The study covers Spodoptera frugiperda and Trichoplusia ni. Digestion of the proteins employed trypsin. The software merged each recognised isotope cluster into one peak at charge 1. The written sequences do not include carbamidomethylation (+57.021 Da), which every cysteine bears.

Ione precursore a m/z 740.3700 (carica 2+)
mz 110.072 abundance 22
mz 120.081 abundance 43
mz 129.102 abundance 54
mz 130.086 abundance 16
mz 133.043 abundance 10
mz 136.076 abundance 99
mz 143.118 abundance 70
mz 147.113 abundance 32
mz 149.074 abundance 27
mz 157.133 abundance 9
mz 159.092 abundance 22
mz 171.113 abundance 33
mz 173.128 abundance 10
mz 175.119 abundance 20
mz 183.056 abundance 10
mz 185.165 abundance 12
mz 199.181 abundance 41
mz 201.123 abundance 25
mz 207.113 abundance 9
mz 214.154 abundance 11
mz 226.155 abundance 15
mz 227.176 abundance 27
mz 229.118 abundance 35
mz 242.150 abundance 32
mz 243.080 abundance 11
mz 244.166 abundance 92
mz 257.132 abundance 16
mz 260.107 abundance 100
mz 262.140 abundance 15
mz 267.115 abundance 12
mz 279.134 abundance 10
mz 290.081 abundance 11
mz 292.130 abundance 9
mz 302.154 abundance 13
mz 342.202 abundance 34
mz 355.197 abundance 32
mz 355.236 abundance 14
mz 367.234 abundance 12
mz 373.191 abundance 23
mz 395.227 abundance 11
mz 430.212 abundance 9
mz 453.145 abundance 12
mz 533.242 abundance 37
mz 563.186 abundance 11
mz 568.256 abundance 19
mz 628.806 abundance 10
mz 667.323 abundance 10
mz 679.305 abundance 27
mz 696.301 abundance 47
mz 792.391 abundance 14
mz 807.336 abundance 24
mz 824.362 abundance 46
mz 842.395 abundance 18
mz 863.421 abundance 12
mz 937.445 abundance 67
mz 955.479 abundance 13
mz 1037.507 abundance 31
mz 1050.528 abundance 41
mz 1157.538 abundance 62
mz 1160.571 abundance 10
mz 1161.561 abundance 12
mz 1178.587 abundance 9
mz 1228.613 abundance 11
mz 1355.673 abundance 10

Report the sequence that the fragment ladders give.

With a charge of 2+, the precursor at m/z 740.3700 amounts to 1478.725 Da as a neutral molecule.

The y series is read from the C-terminus and starts from water plus a proton (19.018):
y1 147.113: +128.095 = K
y2 244.166: +97.053 = P
y4 533.242: +289.076 = a gap that may be C(+57.02) + E (this step gives no order)
y5 696.301: +163.059 = Y
y6 824.362: +128.061 = Q
y7 937.445: +113.083 = L/I
y8 1050.528: +113.083 = L/I
y9 1178.587: +128.059 = Q
How far from the last y ion to MH+? 301.15 = an unread stretch

b series, N-terminal end first, starting from the mass of a proton (1.007):
b2 171.113: +170.106 = a gap that may be A + V, or G + L/I (this step gives no order)
b3 302.154: +131.041 = M
b4 430.212: +128.058 = Q

Sequence with mass gaps: [170.106 Da]MQLLQY[289.076 Da]PK. Leu and Ile weigh the same, so both are written L.

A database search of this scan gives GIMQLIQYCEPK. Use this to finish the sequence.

Gap 170.106 -> GI (170.106)
Gap 289.076 -> C(cam)E (289.073)
Total: 1478.726 Da calculated, 1478.725 Da from the precursor.

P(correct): 99%
Peak assignments: 147.113 (y_1), 244.166 (y_2), 533.242 (y_4), 696.301 (y_5), 824.362 (y_6), 937.445 (y_7), 1050.528 (y_8), 1178.587 (y_9), 171.113 (b_2), 302.154 (b_3), 430.212 (b_4), 129.102 (y_1-H2O), 130.086 (y_1-NH3), 226.155 (y_2-H2O), 355.197 (y_3-H2O), 807.336 (y_6-NH3), 1160.571 (y_9-H2O), 1161.561 (y_9-NH3), 143.118 (a_2), 199.181 (internal LI-CO), 214.154 (internal QL-CO), 227.176 (internal LI), 242.150 (internal QL), 260.107 (internal MQ), 290.081 (internal CE), 292.130 (internal QY), 355.236 (internal QLI), 373.191 (internal IMQ), 453.145 (internal YCE), 133.043 (C(cam) immonium), 136.076 (Y immonium)